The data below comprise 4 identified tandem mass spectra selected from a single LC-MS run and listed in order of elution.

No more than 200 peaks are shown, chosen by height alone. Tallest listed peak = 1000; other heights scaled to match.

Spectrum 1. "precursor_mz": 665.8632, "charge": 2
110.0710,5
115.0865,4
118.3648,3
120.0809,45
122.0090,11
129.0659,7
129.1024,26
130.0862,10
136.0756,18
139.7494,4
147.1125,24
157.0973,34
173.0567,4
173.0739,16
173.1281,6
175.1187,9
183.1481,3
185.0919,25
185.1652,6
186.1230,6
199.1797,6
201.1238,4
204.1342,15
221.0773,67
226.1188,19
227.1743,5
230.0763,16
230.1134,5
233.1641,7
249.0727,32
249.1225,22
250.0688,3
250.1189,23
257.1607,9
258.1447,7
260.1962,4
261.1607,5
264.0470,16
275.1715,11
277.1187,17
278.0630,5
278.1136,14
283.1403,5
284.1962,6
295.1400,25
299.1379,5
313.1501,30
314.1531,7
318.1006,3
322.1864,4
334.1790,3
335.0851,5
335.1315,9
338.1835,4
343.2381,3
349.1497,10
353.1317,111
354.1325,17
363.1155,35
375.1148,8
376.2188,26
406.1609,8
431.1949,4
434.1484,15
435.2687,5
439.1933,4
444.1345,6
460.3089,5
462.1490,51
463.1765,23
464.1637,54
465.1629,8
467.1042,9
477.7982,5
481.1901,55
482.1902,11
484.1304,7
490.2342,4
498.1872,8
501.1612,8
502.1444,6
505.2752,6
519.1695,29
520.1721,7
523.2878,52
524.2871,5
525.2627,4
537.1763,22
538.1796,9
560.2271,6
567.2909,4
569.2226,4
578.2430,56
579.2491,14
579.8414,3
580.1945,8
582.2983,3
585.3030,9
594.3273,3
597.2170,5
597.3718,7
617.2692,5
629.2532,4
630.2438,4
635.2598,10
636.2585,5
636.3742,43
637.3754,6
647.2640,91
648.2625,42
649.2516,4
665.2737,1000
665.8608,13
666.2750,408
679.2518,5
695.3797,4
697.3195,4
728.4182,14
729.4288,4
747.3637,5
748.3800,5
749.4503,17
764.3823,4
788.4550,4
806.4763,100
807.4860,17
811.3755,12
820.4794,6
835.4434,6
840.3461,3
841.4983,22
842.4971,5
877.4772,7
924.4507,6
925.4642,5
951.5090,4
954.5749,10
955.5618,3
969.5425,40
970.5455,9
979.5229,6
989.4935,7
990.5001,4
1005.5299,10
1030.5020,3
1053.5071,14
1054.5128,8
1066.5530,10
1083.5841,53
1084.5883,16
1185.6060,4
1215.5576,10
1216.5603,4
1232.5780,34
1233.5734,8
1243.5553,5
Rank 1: DGGFLLMHTVLK, probability 0.90
Chemical formula: C61H99N15O16S
Neutral mass: 1329.712 Da
Ion assignments: [(110.0710, "immonium H"), (120.0809, "immonium F"), (129.1024, "y1-H2O"), (130.0862, "y1-NH3"), (147.1125, "y1"), (173.0567, "b2"), (230.0763, "b3"), (260.1962, "y2"), (460.3089, "y4"), (477.7982, "y8²⁺"), (490.2342, "b5"), (579.8414, "y10²⁺"), (585.3030, "b6-H2O"), (597.3718, "y5"), (665.8608, "p²⁺"), (728.4182, "y6"), (841.4983, "y7"), (842.4971, "y7 isotope"), (954.5749, "y8"), (1053.5071, "b10-H2O"), (1054.5128, "b10-H2O isotope")]

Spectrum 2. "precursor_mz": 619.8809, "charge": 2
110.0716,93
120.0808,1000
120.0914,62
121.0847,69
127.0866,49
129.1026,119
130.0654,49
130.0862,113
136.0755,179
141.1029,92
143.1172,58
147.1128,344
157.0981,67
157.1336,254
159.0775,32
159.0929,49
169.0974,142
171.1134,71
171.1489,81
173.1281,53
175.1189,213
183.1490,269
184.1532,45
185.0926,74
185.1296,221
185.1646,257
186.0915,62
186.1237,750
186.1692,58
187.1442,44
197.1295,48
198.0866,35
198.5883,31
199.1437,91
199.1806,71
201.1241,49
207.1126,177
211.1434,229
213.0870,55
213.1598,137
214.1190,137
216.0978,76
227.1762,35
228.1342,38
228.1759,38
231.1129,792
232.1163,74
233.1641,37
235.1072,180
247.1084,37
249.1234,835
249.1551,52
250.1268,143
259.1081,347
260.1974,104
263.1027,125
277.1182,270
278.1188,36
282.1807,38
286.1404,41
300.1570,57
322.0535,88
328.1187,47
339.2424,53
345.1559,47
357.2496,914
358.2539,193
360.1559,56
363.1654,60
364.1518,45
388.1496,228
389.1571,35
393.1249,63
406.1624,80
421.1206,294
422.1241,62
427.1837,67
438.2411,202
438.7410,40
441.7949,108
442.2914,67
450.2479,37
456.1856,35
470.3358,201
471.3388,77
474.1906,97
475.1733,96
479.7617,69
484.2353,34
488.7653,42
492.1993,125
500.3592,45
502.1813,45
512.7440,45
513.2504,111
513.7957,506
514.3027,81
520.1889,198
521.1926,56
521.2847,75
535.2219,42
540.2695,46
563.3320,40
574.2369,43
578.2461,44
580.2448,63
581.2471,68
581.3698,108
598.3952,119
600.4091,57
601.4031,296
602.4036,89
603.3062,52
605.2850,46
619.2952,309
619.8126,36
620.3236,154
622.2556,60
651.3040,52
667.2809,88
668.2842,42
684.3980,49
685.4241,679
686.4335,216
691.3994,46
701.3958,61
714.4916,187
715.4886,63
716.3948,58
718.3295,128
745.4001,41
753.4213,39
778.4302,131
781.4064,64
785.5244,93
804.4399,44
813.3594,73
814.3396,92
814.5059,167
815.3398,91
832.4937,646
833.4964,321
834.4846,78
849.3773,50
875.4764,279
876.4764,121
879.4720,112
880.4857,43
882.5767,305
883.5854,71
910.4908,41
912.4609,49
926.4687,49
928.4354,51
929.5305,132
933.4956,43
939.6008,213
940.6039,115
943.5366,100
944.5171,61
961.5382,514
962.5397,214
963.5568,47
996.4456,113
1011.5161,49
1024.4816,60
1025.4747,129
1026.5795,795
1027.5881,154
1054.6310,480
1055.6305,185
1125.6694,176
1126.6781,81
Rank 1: IADGPALTLLVR, probability 0.90
Chemical formula: C56H99N15O16
Neutral mass: 1237.747 Da
Ion assignments: [(157.1336, "a2"), (175.1189, "y1"), (185.1296, "b2"), (300.1570, "b3"), (441.7949, "y8²⁺"), (500.3592, "y4"), (563.3320, "y11²⁺"), (601.4031, "y5"), (602.4036, "y5 isotope"), (714.4916, "y6"), (715.4886, "y6 isotope"), (785.5244, "y7"), (882.5767, "y8"), (883.5854, "y8 isotope"), (939.6008, "y9"), (940.6039, "y9 isotope"), (1054.6310, "y10"), (1055.6305, "y10 isotope"), (1125.6694, "y11"), (1126.6781, "y11 isotope")]
Probable co-eluting peptide: EFEFSQLPLK, 2+, precursor 619.33. Ions: y1 147.1128, y2 260.1974, b2 277.1182, y3 357.2496, b3 406.1624, y4 470.3358, y5 598.3952, y6 685.4241, y7 832.4937, y8 961.5382

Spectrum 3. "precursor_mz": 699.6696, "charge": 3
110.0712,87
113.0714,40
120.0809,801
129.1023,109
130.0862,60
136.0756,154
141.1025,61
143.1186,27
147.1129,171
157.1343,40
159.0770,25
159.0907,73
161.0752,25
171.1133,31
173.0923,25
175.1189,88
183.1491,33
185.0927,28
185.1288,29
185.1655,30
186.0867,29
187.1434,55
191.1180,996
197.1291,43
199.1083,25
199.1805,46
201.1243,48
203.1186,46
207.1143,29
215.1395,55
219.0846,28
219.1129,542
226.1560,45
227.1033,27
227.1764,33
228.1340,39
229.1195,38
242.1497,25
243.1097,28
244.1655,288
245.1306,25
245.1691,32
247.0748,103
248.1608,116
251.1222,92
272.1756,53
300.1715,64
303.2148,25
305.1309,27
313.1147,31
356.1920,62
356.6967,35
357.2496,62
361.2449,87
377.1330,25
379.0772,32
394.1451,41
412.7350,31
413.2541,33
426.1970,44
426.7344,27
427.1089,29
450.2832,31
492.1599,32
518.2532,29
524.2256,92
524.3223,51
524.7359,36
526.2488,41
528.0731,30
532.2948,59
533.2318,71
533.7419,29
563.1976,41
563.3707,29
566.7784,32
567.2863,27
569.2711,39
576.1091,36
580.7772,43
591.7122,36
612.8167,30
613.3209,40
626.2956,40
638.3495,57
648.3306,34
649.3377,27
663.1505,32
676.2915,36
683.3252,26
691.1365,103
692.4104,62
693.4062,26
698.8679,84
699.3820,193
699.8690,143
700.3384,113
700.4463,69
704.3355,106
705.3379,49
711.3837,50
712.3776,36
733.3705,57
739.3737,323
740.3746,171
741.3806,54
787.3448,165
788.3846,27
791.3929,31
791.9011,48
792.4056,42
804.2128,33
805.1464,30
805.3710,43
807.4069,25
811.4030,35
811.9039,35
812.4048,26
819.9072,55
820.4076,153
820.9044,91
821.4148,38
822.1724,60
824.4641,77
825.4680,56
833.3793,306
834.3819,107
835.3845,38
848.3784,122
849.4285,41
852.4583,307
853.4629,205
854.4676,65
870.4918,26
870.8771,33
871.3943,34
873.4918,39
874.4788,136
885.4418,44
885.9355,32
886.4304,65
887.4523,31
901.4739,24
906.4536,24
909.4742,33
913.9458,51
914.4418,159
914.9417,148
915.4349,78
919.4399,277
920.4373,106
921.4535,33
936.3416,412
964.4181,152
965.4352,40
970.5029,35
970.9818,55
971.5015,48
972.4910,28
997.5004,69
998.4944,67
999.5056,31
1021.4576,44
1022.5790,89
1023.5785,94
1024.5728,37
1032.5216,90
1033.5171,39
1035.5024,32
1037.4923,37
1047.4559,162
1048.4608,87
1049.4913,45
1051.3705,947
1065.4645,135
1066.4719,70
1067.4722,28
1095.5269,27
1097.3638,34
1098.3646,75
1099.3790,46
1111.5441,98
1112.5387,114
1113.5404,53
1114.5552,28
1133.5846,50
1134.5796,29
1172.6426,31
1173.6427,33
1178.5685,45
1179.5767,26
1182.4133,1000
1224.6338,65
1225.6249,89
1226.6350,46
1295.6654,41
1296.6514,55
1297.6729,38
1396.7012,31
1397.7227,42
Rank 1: RFLDGDEMTLADC[+45.9877]NLLPK, probability 0.99
Chemical formula: C89H145N23O29S3
Neutral mass: 2095.987 Da
Ion assignments: [(120.0809, "immonium F"), (129.1023, "y1-H2O"), (130.0862, "y1-NH3"), (147.1129, "y1"), (226.1560, "y2-H2O"), (244.1655, "y2"), (245.1691, "y2 isotope"), (357.2496, "y3"), (377.1330, "C[+45.9877]NL internal"), (379.0772, "DC[+45.9877]N internal"), (492.1599, "DC[+45.9877]NL internal"), (524.2256, "b9-H2O²⁺"), (532.2948, "b4"), (533.2318, "b9²⁺"), (580.7772, "b10-H2O²⁺"), (704.3355, "b6"), (705.3379, "b6 isotope"), (733.3705, "y6"), (833.3793, "b7"), (834.3819, "b7 isotope"), (835.3845, "b7 2nd isotope"), (870.8771, "b15²⁺"), (919.4399, "y8"), (920.4373, "y8 isotope"), (964.4181, "b8"), (1032.5216, "y9"), (1033.5171, "y9 isotope"), (1047.4559, "b9-H2O"), (1048.4608, "b9-H2O isotope"), (1065.4645, "b9"), (1066.4719, "b9 isotope"), (1067.4722, "b9 2nd isotope")]

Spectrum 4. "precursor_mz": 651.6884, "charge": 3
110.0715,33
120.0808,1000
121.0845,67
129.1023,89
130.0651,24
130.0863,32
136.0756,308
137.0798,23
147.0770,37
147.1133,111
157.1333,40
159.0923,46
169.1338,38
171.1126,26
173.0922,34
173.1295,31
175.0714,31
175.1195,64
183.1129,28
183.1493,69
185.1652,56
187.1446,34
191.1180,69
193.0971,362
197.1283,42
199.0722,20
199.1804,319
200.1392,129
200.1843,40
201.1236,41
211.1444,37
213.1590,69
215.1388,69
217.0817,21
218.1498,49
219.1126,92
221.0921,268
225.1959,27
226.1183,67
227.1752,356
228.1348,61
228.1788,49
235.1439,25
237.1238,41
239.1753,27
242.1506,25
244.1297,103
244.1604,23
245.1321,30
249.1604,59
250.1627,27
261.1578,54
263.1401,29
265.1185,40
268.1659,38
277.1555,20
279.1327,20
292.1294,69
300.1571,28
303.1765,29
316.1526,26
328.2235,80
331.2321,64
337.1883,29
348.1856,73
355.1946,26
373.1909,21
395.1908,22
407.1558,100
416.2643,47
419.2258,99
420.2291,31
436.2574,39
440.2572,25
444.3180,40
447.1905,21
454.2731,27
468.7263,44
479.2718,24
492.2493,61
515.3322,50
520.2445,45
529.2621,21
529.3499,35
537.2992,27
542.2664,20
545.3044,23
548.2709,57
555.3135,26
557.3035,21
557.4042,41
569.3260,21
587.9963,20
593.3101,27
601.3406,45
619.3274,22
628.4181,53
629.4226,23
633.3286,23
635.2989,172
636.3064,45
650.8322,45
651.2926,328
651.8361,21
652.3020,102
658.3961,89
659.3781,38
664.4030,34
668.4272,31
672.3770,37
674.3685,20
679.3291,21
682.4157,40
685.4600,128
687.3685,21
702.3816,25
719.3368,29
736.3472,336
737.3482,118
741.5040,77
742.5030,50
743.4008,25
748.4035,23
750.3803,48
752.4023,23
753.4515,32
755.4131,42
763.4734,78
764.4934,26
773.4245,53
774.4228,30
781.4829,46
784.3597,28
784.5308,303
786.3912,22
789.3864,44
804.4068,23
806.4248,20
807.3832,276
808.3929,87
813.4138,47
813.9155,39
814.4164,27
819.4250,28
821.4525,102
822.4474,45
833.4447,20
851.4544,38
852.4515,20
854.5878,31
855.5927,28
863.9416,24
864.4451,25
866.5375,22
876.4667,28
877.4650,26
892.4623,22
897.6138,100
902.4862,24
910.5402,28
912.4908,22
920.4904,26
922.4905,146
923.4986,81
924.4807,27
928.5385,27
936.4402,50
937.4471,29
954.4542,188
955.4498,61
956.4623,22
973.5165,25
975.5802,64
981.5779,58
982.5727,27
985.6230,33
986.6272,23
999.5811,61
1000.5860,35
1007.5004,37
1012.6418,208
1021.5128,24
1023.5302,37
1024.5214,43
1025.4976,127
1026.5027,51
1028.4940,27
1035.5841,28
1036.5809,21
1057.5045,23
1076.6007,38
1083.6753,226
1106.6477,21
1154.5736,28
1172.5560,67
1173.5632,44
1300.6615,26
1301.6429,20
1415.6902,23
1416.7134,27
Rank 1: LLTPLGSVFAFATSEASNK, probability 0.99
Chemical formula: C89H141N21O28
Neutral mass: 1952.043 Da
Ion assignments: [(120.0808, "immonium F"), (121.0845, "immonium F isotope"), (129.1023, "y1-H2O"), (130.0863, "y1-NH3"), (147.1133, "y1"), (171.1126, "LG internal"), (173.0922, "AT internal"), (183.1493, "PL-CO internal"), (187.1446, "LT-CO internal"), (191.1180, "FA-CO internal"), (197.1283, "LT-H2O internal"), (199.0722, "SE-H2O internal"), (199.1804, "a2"), (200.1843, "a2 isotope"), (211.1444, "PL internal"), (215.1388, "LT internal"), (217.0817, "SE internal"), (219.1126, "FA internal"), (227.1752, "b2"), (228.1788, "b2 isotope"), (244.1297, "y2-NH3"), (245.1321, "y2-NH3 isotope"), (261.1578, "y2"), (268.1659, "PLG internal"), (328.2235, "b3"), (348.1856, "y3"), (395.1908, "y8-H2O²⁺"), (419.2258, "y4"), (420.2291, "y4 isotope"), (468.7263, "y9-H2O²⁺"), (548.2709, "y5"), (635.2989, "y6"), (636.3064, "y6 isotope"), (664.4030, "b7-H2O"), (682.4157, "b7"), (736.3472, "y7"), (737.3482, "y7 isotope"), (763.4734, "b8-H2O"), (781.4829, "b8"), (804.4068, "y16-H2O²⁺"), (807.3832, "y8"), (808.3929, "y8 isotope"), (813.4138, "y16²⁺"), (813.9155, "y16²⁺ isotope"), (814.4164, "y16²⁺ 2nd isotope"), (863.9416, "y17²⁺"), (864.4451, "y17²⁺ isotope"), (910.5402, "b9-H2O"), (920.4904, "y18²⁺"), (928.5385, "b9"), (936.4402, "y9-H2O"), (937.4471, "y9-H2O isotope"), (954.4542, "y9"), (955.4498, "y9 isotope"), (981.5779, "b10-H2O"), (982.5727, "b10-H2O isotope"), (999.5811, "b10"), (1000.5860, "b10 isotope"), (1025.4976, "y10"), (1026.5027, "y10 isotope"), (1172.5560, "y11"), (1173.5632, "y11 isotope"), (1415.6902, "y14")]
Probable co-eluting peptide: GYADIVQLLLAK, 2+, precursor 652.39. Ions: y2 218.1498, b2 221.0921, b3 292.1294, y3 331.2321, b4 407.1558, y4 444.3180, b5 520.2445, y5 557.4042, y6 685.4600, y7 784.5308, y8 897.6138, y9 1012.6418, y10 1083.6753

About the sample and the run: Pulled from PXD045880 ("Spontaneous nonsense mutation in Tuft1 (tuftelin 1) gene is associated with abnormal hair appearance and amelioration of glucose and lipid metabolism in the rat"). Taxonomy: Rattus norvegicus. Experimental condition: strain: BXH6 recombinant inbred; material: liver; genotype: Tuft1 nonsense mutant. Proteins were digested with trypsin. Acquisition: HCD on Orbitrap Exploris 480.